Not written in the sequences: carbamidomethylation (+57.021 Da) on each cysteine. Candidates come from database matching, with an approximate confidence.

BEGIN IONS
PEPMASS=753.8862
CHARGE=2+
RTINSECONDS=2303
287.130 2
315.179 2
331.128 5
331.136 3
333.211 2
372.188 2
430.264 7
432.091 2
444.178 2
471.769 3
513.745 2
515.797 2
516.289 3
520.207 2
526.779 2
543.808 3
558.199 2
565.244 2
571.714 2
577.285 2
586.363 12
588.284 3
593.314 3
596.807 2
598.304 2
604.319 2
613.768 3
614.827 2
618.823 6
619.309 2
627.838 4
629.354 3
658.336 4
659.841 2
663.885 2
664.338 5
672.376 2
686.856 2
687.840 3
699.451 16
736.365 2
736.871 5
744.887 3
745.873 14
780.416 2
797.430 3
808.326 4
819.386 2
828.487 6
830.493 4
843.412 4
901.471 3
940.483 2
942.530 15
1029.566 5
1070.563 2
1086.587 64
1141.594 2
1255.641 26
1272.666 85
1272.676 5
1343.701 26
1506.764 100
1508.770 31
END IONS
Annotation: {"int. WGS": 331.136, "y3": 333.211, "y4": 430.264, "y8++": 471.769, "b5": 565.244, "y5": 586.363, "y11-H2O++": 627.838, "y6": 699.451, "parent-H2O++": 744.887, "b7": 808.326, "y7": 828.487, "y8": 942.530, "y9": 1029.566, "y10": 1086.587, "y11": 1272.666, "y12": 1343.701, "parent": 1506.764}
Call: YAWGSNELRPVSK
Conf.: confident
Calculated mass: 1505.7627 Da | Precursor mass error: -3.2 ppm | Intensity explained: 65% | Backbone bonds with an ion: 10 of 12 | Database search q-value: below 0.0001 | Observed mass: 1505.758 Da

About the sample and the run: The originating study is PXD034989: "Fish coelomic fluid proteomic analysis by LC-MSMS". The digestion used trypsin. Measured on timsTOF Pro.